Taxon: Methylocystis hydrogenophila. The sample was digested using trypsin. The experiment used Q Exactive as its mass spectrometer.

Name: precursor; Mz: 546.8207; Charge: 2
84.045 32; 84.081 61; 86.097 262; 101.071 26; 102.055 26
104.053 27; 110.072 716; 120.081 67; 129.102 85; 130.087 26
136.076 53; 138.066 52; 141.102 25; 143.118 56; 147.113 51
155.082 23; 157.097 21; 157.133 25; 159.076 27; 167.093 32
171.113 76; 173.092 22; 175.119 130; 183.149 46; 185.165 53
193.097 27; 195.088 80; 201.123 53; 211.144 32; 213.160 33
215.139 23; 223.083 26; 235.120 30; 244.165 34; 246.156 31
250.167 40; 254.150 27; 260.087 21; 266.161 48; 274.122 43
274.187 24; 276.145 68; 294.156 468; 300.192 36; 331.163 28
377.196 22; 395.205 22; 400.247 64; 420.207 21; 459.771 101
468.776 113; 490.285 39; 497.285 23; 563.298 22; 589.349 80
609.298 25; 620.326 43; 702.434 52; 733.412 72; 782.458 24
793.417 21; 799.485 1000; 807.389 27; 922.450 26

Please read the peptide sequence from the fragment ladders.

Neutral mass 1091.627 Da (precursor m/z 546.8207, 2+).

Here is the y series, read from the C-terminus and starting from water plus a proton (19.018):
y1 175.119: +156.101 = R
y2 246.156: +71.037 = A
y3 377.196: +131.040 = M
y4 490.285: +113.089 = L/I
y5 589.349: +99.064 = V
y6 702.434: +113.085 = L/I
y7 799.485: +97.051 = P
End of the y ladder to MH+: 293.15 = possibly H + R (order not shown)

b ladder as read from the N-terminus, with a proton (1.007) as the base:
b? 157.097: +156.090 = possibly R, or G + V (order not shown)
b? 294.156: +137.059 = H

Sequence with mass gaps: {156.090}HPLVLMAR. L stands for leucine or isoleucine, which have the same mass.

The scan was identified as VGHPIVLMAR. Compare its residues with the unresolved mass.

The gap of 156.090 is VG, calculated 156.090.
Peptide mass: 1091.627 Da (calculated).

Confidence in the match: 0.99
Marked peaks:
y7	799.485
imm(H)	110.072
b3	294.156
imm(L/I)	86.097
y1	175.119
y8^2	468.776
a2	129.102
GH internal	195.088
y5	589.349
b3-H2O	276.145
y7^2	400.247
IV-CO internal	185.165
y6	702.434
a3	266.161
PI-CO internal	183.149
y4	490.285
IV internal	213.160
PI internal	211.144
GH-CO internal	167.093
y2	246.156
HP internal	235.120
imm(M)	104.053
y7-NH3	782.458
y9^2	497.285
y3	377.196
b2	157.097